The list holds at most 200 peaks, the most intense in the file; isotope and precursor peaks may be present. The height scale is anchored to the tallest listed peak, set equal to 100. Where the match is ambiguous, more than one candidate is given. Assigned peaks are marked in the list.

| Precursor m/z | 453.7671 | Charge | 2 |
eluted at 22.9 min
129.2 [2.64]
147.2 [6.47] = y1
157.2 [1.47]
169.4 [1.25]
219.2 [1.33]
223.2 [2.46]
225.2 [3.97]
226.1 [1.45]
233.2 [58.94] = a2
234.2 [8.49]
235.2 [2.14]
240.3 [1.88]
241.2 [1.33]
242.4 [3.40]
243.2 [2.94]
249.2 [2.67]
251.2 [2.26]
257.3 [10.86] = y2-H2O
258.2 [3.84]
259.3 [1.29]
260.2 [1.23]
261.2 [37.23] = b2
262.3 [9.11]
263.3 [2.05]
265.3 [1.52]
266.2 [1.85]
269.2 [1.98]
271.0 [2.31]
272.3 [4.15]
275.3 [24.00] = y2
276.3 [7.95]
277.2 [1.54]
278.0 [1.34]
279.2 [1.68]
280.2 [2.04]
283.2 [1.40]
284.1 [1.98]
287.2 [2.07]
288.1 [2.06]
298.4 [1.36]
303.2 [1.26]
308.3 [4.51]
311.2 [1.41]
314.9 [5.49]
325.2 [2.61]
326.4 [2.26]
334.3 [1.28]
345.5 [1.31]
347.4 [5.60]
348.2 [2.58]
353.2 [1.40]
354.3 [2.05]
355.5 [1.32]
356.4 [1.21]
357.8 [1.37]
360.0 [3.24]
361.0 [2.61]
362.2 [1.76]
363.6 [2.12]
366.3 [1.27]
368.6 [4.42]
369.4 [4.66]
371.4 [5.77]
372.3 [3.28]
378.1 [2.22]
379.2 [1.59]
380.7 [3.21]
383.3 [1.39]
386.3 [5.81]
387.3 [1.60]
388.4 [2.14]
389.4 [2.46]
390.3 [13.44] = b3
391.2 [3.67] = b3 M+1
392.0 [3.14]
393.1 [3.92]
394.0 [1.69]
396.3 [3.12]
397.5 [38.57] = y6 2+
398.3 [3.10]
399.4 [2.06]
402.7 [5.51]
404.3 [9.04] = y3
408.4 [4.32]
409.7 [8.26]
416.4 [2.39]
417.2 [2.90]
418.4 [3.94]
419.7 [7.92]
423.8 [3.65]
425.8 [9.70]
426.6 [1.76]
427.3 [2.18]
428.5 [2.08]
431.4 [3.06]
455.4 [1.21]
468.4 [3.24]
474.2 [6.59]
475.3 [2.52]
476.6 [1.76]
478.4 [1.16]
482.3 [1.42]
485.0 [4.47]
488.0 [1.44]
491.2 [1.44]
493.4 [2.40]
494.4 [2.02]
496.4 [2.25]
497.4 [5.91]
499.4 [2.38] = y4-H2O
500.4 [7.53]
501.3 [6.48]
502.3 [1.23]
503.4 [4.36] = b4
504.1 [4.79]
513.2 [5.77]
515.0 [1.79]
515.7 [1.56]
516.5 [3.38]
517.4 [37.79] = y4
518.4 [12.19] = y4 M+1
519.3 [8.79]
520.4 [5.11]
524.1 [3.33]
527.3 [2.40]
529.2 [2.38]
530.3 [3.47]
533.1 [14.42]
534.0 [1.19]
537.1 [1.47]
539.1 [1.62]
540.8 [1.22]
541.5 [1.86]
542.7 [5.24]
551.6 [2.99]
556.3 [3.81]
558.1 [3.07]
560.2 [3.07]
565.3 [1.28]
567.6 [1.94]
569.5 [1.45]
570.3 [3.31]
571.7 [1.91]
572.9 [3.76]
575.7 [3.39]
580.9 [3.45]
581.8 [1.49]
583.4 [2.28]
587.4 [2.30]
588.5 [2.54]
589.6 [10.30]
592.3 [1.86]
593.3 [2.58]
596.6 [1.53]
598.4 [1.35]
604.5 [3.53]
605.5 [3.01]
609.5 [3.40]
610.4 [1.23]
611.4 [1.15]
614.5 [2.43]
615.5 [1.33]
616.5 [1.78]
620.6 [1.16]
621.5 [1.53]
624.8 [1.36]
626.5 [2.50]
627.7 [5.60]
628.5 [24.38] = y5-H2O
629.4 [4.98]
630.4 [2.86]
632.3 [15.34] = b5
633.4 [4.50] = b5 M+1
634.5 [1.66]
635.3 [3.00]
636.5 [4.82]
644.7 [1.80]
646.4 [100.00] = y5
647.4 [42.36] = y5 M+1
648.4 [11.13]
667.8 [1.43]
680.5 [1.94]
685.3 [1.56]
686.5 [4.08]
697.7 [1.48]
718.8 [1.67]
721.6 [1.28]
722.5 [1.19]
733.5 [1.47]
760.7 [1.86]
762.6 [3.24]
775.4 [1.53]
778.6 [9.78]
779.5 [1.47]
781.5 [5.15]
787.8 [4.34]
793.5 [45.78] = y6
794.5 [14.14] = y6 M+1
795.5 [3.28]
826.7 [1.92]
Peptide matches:
1. IFELEKK [strong]
Molecular formula: C43H71N9O12; Monoisotopic mass: 905.5222 Da; Explained intensity: 48%; Cleavages seen: 6 of 6; Observed mass: 905.520 Da

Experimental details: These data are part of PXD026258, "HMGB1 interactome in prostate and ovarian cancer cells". The biological source of the sample is Homo sapiens. Conditions of this sample: material: cancer cells. The protease used was trypsin. Instrument and fragmentation method: LTQ Orbitrap Velos, CID. Expect fragment mass errors of up to 0.5 m/z.